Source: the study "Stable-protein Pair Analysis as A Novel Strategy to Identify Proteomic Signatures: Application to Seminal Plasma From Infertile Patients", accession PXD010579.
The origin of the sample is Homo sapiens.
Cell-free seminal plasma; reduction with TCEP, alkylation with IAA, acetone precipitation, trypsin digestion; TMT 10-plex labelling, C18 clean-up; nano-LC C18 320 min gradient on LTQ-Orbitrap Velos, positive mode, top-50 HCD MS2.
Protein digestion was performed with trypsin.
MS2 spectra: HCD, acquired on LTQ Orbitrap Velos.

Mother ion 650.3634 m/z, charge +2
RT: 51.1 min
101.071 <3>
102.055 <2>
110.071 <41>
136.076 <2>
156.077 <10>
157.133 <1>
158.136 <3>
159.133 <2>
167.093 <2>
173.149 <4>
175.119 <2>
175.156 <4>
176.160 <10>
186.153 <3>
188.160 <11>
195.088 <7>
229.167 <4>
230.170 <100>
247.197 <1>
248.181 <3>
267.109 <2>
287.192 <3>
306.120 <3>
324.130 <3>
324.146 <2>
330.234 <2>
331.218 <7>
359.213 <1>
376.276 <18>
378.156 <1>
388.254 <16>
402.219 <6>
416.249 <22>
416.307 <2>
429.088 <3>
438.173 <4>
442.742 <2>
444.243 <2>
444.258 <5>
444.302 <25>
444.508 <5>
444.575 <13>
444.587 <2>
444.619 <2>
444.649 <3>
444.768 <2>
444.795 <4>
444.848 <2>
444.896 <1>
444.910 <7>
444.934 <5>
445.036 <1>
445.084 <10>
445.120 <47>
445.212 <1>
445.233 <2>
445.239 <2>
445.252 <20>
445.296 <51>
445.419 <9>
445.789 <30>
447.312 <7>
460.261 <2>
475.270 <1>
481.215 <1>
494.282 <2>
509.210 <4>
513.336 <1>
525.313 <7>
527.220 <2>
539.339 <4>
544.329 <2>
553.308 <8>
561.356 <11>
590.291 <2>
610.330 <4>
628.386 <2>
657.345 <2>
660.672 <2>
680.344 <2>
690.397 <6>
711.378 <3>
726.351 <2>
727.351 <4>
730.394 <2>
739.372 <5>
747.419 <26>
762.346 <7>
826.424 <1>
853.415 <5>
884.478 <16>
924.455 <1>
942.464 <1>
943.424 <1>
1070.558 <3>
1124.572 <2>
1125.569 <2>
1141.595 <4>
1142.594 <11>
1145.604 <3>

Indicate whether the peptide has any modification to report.
Yes, the peptide carries a TMT 6/10/11-plex tag on the N-terminus and a TMT 6/10/11-plex tag on K7.

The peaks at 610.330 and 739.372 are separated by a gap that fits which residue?
Gap of 129.042 observed, consistent with residue mass 129.043 for glutamate (E).

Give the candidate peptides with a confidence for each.
* [TMT6plex]-WHGENAK[TMT6plex] [0.99]

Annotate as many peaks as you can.
376.276 -> y(1), 447.312 -> y(2), 561.356 -> y(3), 690.397 -> y(4), 747.419 -> y(5), 884.478 -> y(6), 442.742 -> y(6)²⁺, 416.249 -> b(1), 553.308 -> b(2), 610.330 -> b(3), 739.372 -> b(4), 853.415 -> b(5), 924.455 -> b(6), 544.329 -> y(3)-NH3, 730.394 -> y(5)-NH3, 388.254 -> a(1), 525.313 -> a(2), 711.378 -> a(4), 306.120 -> internal-HGE-H2O, 324.130 -> internal-HGE, 438.173 -> internal-HGEN, 102.055 -> Imm-E, 110.071 -> Imm-H, 230.170 -> tag ion

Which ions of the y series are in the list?
y1, y2, y3, y4, y5 and y6.

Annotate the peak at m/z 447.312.
That peak, m/z 447.312, is y(2): the last 2 residues (AK), charge 1+.

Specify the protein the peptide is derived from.
Semenogelin-1 (SEMG1, P04279), residues 398 to 404.

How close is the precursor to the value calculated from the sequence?
Theoretical m/z 650.3641; mass error -1.1 ppm.